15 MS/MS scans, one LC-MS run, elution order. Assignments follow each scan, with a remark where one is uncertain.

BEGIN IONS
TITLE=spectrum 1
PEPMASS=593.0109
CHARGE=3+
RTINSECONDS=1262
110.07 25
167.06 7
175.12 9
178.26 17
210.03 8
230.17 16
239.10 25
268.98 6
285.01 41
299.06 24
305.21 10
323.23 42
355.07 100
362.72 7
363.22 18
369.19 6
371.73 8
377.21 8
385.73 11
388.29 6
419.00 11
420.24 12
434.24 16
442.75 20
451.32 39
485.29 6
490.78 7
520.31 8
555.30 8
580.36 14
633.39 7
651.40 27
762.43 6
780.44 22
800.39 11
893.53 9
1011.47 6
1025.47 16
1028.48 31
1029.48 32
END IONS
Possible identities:
1. [TMTpro]-QSIHNLEAEK[TMTpro] (very strong)
Precursor mass error: +4.6 ppm
Matched intensity: 34%
Precursor neutral mass: 1776.011 Da
Fragment assignments: 110.07 = Imm-H | 305.21 = cleaved tag | 377.21 = b4-NH3(2+) | 385.73 = b4(2+) | 434.24 = b5-NH3(2+) | 442.75 = b5(2+) | 451.32 = y1 | 490.78 = b6-NH3(2+) | 520.31 = b2 | 555.30 = b7-NH3(2+) | 580.36 = y2 | 633.39 = b3 | 651.40 = y3 | 762.43 = y4-H2O | 780.44 = y4 | 893.53 = y5

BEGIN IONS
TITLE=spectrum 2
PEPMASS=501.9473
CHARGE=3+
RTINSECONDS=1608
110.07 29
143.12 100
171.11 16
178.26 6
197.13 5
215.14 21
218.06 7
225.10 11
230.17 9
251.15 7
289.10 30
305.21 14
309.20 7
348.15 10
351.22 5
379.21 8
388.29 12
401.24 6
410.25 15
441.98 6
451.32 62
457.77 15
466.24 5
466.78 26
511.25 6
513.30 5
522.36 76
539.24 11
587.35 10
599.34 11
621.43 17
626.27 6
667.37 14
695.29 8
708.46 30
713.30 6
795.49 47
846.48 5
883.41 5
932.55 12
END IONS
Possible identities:
1. GLC[Carbamidomethyl]GAIHSSVAK[TMTpro] (very strong)
Precursor mass error: +0.1 ppm
Matched intensity: 77%
Precursor neutral mass: 1502.820 Da
Fragment assignments: 110.07 = Imm-H | 143.12 = a2 | 171.11 = b2 | 218.06 = int C[Carbamidomethyl]G | 225.10 = int HS | 251.15 = int IH | 289.10 = int C[Carbamidomethyl]GA | 305.21 = cleaved tag | 379.21 = int GAIH | 451.32 = y1 | 457.77 = y6-H2O(2+) | 466.78 = y6(2+) | 522.36 = y2 | 587.35 = y9(2+) | 621.43 = y3 | 667.37 = y10(2+) | 708.46 = y4 | 795.49 = y5 | 883.41 = b9 | 932.55 = y6

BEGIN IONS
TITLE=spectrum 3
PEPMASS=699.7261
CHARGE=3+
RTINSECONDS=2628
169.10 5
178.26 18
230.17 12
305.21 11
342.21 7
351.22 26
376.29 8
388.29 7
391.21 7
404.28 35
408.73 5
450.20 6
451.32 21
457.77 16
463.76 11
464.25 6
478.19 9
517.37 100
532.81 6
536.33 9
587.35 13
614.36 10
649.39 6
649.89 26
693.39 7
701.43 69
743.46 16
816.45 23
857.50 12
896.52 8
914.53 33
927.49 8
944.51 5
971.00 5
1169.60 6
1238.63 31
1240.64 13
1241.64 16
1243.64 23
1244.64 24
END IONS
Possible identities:
1. [TMTpro]-VIPENGPAAQDPH[Oxidation]K[TMTpro] (weak)
2. [TMTpro]-VIPENGPAAQDP[Oxidation]HK[TMTpro] (very weak)
Precursor neutral mass: 2096.156 Da
Fragment assignments, taking the likeliest candidate: 169.10 = int PA | 305.21 = cleaved tag | 351.22 = y3(2+) | 376.29 = a1 | 404.28 = b1 | 408.73 = y4(2+) | 451.32 = y1 | 463.76 = y5-H2O(2+) | 464.25 = y5-NH3(2+) | 517.37 = b2 | 587.35 = y2-NH3 | 701.43 = y3 | 743.46 = b4 | 816.45 = y4 | 857.50 = b5 | 896.52 = b6-H2O | 914.53 = b6 | 927.49 = y5-NH3 | 944.51 = y5

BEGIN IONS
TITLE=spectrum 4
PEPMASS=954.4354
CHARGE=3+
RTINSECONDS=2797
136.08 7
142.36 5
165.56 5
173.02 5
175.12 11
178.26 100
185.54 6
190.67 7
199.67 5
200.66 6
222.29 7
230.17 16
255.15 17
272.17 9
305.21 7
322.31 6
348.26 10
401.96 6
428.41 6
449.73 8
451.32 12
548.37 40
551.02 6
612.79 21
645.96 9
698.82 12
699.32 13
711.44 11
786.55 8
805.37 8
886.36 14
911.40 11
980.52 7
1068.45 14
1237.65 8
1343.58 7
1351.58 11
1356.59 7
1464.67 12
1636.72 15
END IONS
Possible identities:
1. [TMTpro]-NYC[Carbamidomethyl]RNPDGDVNGPWC[Carbamidomethyl]YTTNPR via the M+1 peak (strong)
Matched intensity: 30%
Precursor neutral mass: 2860.284 Da (M+1 peak)
Fragment assignments: 136.08 = Imm-Y | 175.12 = y1 | 255.15 = y2-NH3 | 272.17 = y2 | 305.21 = cleaved tag | 449.73 = b4(2+) | 612.79 = b7(2+) | 698.82 = b9(2+) | 699.32 = b9(2+)+i | 805.37 = b11(2+) | 911.40 = y7 | 1464.67 = y12 | 1636.72 = y14

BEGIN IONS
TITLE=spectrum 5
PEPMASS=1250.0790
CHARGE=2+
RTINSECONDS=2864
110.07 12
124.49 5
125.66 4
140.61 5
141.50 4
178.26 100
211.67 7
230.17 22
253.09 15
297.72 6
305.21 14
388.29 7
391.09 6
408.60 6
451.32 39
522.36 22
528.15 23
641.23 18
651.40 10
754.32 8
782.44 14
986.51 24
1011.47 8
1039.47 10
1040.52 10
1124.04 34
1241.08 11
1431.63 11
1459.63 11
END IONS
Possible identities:
1. HDC[Carbamidomethyl]DLLREQYEEEMEAK[TMTpro] (very strong)
Precursor mass error: +2.2 ppm
Matched intensity: 64%
Precursor neutral mass: 2498.143 Da
Fragment assignments: 110.07 = Imm-H | 253.09 = b2 | 305.21 = cleaved tag | 391.09 = int DC[Carbamidomethyl]D | 451.32 = y1 | 522.36 = y2 | 528.15 = b4 | 641.23 = b5 | 651.40 = y3 | 754.32 = b6 | 782.44 = y4 | 986.51 = y13(2+) | 1011.47 = a8 | 1039.47 = b8 | 1040.52 = y6 | 1124.04 = y15(2+) | 1241.08 = parent-H2O(2+) | 1431.63 = a11 | 1459.63 = b11

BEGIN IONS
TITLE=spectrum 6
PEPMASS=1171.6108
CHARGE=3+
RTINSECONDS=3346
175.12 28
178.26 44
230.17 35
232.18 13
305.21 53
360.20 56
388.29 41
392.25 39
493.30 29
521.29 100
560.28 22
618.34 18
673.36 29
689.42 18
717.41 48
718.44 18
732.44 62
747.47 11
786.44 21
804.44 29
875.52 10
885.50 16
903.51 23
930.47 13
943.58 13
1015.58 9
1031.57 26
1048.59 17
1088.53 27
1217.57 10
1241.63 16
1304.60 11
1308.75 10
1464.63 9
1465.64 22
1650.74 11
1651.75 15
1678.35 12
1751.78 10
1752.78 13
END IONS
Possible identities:
1. [TMTpro]-SEPVSVQK[TMTpro]PTVTSVC[Carbamidomethyl]SESAQELAEGQR via the M+1 peak (moderate)
Precursor neutral mass: 3511.811 Da (M+1 peak)
Fragment assignments: 175.12 = y1 | 305.21 = cleaved tag | 360.20 = y3 | 392.25 = b1 | 493.30 = a2 | 521.29 = b2 | 560.28 = y5 | 618.34 = b3 | 673.36 = y6 | 689.42 = a4 | 717.41 = b4 | 732.44 = b8(2+) | 747.47 = int SVQK[TMTpro] | 786.44 = b5-H2O | 804.44 = b5 | 875.52 = a6 | 885.50 = b6-H2O | 903.51 = b6 | 930.47 = y8 | 943.58 = int PVSVQK[TMTpro] | 1031.57 = b7 | 1088.53 = y10 | 1217.57 = y11 | 1304.60 = y12 | 1464.63 = y13 | 1465.64 = y13+i | 1650.74 = y15 | 1651.75 = y15+i | 1751.78 = y16 | 1752.78 = y16+i

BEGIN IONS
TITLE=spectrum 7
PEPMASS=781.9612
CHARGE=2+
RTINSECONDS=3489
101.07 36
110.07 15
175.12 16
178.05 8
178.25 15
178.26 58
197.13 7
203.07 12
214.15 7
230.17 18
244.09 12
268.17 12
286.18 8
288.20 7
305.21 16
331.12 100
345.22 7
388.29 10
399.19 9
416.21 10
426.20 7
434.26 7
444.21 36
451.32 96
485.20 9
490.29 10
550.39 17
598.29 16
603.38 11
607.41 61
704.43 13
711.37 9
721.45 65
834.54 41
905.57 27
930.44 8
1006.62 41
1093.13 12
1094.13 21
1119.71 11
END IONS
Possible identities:
1. SDQIITAINGVK[TMTpro] (very strong)
Precursor mass error: +5.0 ppm
Matched intensity: 70%
Precursor neutral mass: 1561.908 Da
Fragment assignments: 101.07 = Imm-Q | 203.07 = b2 | 244.09 = int DQ | 268.17 = int ITA-H2O | 286.18 = int ITA | 305.21 = cleaved tag | 331.12 = b3 | 416.21 = a4 | 426.20 = b4-H2O | 444.21 = b4 | 451.32 = y1 | 550.39 = y2 | 607.41 = y3 | 704.43 = y4-NH3 | 711.37 = b7-H2O | 721.45 = y4 | 834.54 = y5 | 905.57 = y6 | 1006.62 = y7 | 1119.71 = y8

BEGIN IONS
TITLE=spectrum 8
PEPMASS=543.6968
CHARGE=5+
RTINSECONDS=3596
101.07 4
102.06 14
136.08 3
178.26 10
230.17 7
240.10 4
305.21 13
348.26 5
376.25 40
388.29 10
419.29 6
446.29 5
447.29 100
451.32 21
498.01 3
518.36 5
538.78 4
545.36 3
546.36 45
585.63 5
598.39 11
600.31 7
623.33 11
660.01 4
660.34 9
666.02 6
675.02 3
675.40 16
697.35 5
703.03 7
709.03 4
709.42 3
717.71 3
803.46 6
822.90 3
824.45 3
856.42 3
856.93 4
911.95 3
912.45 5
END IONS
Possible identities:
1. [TMTpro]-AAVEQLTEEQK[TMTpro]NEFK[TMTpro] and a calcium ion in place of two protons (+37.947 Da), position not fixed by the fragments (strong)
Precursor neutral mass: 2713.448 Da
Fragment assignments: 101.07 = Imm-Q | 102.06 = Imm-E | 305.21 = cleaved tag | 348.26 = a1 | 376.25 = b1 | 419.29 = a2 | 447.29 = b2 | 451.32 = y1 | 518.36 = a3 | 546.36 = b3 | 598.39 = y2 | 600.31 = y9(3+) | 675.40 = b4 | 709.42 = y3-H2O | 803.46 = b5 | 824.45 = y4-NH3

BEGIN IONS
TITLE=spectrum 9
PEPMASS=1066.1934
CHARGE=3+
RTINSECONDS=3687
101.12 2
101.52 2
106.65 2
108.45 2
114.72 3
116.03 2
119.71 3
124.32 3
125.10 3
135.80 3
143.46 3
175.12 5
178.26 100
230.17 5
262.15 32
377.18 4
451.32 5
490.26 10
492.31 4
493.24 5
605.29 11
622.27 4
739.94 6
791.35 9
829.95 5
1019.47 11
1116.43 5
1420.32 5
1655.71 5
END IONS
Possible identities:
1. [TMTpro]-M[Oxidation]K[TMTpro]VWTSGQVEEYDLDADDIN[Deamidated]SR (strong)
2. [TMTpro]-MK[TMTpro]VW[Oxidation]TSGQVEEYDLDADDIN[Deamidated]SR (very weak)
Precursor mass error: +1.8 ppm
Matched intensity: 33%
Precursor neutral mass: 3195.558 Da
Fragment assignments, taking the likeliest candidate: 175.12 = y1 | 262.15 = y2 | 377.18 = y3 | 490.26 = y4 | 492.31 = b3(2+) | 605.29 = y5 | 791.35 = y7 | 1019.47 = y9

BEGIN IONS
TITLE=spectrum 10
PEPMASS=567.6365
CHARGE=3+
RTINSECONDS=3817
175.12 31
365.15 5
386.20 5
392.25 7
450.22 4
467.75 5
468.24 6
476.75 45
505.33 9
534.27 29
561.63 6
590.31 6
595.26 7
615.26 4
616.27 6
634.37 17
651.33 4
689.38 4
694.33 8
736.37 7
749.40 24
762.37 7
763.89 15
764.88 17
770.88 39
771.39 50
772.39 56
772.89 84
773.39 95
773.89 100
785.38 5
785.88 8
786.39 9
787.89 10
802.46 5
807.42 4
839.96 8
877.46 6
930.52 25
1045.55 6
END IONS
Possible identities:
1. [TMTpro]-SLEDQLVMVGQR with a sodium ion in place of a proton (+21.982 Da) (unlocalised) (strong)
Precursor neutral mass: 1699.888 Da
Fragment assignments: 175.12 = y1 | 392.25 = b1 | 505.33 = b2 | 534.27 = y9(2+) | 561.63 = parent-H2O(3+) | 590.31 = y5 | 634.37 = b3 | 689.38 = y6 | 771.39 = b4 | 802.46 = y7 | 930.52 = y8

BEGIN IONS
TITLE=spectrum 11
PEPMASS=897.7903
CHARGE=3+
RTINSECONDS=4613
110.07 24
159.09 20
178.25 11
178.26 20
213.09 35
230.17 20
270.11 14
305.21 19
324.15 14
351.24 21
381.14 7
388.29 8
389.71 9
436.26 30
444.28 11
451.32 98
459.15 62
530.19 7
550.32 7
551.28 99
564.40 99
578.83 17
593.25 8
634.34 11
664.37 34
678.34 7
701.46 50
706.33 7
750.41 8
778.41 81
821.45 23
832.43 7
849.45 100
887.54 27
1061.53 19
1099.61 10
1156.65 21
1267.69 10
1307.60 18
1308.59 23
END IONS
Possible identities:
1. [TMTpro]-MDINAPDMDVQGPDWHLK[TMTpro] via the M+1 peak (strong)
2. [TMTpro]-MDINAPDMDVQ[Deamidated]GPDWHLK[TMTpro] (very weak)
Matched intensity: 89%
Precursor neutral mass: 2690.349 Da (M+1 peak)
Fragment assignments, taking the likeliest candidate: 110.07 = Imm-H | 159.09 = Imm-W | 213.09 = int PD | 270.11 = int GPD | 305.21 = cleaved tag | 324.15 = int WH | 351.24 = y3(2+) | 436.26 = b1 | 444.28 = y4(2+) | 451.32 = y1 | 459.15 = int PDMD | 550.32 = y6(2+) | 551.28 = b2 | 564.40 = y2 | 578.83 = y7(2+) | 634.34 = y8-NH3(2+) | 664.37 = b3 | 701.46 = y3 | 750.41 = a4 | 778.41 = b4 | 821.45 = a5 | 849.45 = b5 | 887.54 = y4 | 1061.53 = b7 | 1099.61 = y6 | 1156.65 = y7 | 1307.60 = b9 | 1308.59 = b9+i

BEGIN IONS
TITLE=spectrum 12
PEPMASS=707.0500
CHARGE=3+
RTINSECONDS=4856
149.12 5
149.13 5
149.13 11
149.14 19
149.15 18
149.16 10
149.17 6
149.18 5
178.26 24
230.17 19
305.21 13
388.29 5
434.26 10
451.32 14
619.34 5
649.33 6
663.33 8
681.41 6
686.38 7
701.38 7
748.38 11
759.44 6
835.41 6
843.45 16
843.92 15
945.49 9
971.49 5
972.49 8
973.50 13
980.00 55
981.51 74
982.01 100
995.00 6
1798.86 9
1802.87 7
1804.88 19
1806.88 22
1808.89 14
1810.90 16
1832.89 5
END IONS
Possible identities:
1. [TMTpro]-EANELQQWITEK[TMTpro], carrying a sodium ion in place of a proton (+21.982 Da) at an undetermined site (very weak)
Precursor neutral mass: 2118.128 Da
Fragment assignments: 305.21 = cleaved tag | 434.26 = b1 | 451.32 = y1 | 619.34 = b3 | 686.38 = y8(2+) | 701.38 = parent-NH3(3+) | 748.38 = b4 | 843.45 = y11(2+) | 972.49 = b6-NH3

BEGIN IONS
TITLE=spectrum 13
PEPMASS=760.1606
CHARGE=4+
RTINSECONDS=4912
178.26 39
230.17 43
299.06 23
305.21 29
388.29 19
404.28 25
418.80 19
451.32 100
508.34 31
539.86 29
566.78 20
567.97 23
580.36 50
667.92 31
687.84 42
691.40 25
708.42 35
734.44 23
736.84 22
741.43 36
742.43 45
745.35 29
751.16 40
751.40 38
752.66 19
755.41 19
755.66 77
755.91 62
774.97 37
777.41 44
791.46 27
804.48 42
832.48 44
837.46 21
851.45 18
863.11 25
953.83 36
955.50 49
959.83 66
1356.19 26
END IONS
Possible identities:
1. [TMTpro]-VK[TMTpro]LEQQVDDLEGSLEQEK[TMTpro] with a calcium ion in place of two protons (+37.947 Da) (unlocalised) (strong)
Precursor neutral mass: 3036.613 Da
Fragment assignments: 305.21 = cleaved tag | 404.28 = b1 | 418.80 = b2(2+) | 451.32 = y1 | 539.86 = b4(2+) | 566.78 = y7(2+) | 580.36 = y2 | 667.92 = b6(2+) | 687.84 = y9(2+) | 691.40 = y3-NH3 | 708.42 = y3 | 736.84 = y10-NH3(2+) | 745.35 = y10(2+) | 755.66 = parent-H2O(4+) | 755.91 = parent-NH3(4+) | 774.97 = b8(2+) | 832.48 = b9(2+)

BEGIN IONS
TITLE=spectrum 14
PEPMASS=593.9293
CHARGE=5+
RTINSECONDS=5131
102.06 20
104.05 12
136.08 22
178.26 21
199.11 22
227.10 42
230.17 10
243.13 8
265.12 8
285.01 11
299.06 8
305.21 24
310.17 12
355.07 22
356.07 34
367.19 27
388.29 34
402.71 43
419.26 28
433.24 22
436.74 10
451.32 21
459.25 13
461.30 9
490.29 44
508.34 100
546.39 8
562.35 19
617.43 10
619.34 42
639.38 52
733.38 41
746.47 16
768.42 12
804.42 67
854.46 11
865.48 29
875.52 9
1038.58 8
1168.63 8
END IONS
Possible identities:
1. [TMTpro]-NAENAIEALK[TMTpro]EYEP[Oxidation]EMGK[TMTpro] via the M+1 peak (strong)
Matched intensity: 58%
Precursor neutral mass: 2964.610 Da (M+1 peak)
Fragment assignments: 102.06 = Imm-E | 104.05 = Imm-M | 136.08 = Imm-Y | 243.13 = int IE | 305.21 = cleaved tag | 419.26 = b1 | 451.32 = y1 | 490.29 = b2 | 508.34 = y2 | 546.39 = int LK[TMTpro] | 562.35 = int K[TMTpro]E | 617.43 = int ALK[TMTpro] | 619.34 = b3 | 639.38 = y3 | 733.38 = b4 | 746.47 = int EALK[TMTpro] | 768.42 = y4 | 804.42 = b5 | 854.46 = int K[TMTpro]EYE

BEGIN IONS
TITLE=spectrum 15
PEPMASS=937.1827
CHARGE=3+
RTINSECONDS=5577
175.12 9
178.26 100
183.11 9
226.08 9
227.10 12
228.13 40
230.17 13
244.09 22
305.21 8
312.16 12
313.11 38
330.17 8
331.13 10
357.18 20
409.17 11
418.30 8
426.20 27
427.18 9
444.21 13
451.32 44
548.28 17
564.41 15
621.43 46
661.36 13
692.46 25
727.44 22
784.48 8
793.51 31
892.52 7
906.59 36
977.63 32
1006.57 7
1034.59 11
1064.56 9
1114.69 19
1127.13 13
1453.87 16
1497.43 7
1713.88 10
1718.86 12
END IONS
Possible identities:
1. INESIGQGDLSELPELHALTAGLK[TMTpro] (very strong)
Precursor mass error: +2.5 ppm
Matched intensity: 71%
Precursor neutral mass: 2808.526 Da
Fragment assignments: 226.08 = int NE-H2O | 227.10 = int PE | 228.13 = b2 | 244.09 = int NE | 305.21 = cleaved tag | 312.16 = int ESI-H2O | 313.11 = int NES-H2O | 330.17 = int ESI | 331.13 = int NES | 357.18 = b3 | 426.20 = b4-H2O | 427.18 = b4-NH3 | 444.21 = b4 | 451.32 = y1 | 548.28 = int PELHA | 564.41 = y2 | 621.43 = y3 | 692.46 = y4 | 727.44 = y11(2+) | 793.51 = y5 | 906.59 = y6 | 977.63 = y7 | 1034.59 = y17(2+) | 1114.69 = y8 | 1127.13 = y19(2+) | 1453.87 = y11

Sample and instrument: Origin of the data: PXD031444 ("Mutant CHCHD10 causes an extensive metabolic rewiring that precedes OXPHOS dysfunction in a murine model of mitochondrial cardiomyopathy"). The sample was taken from Mus musculus. Sample conditions: material: heart. The digest was prepared with trypsin. The fragmentation method was HCD, and the measurements were made on Orbitrap Fusion Lumos.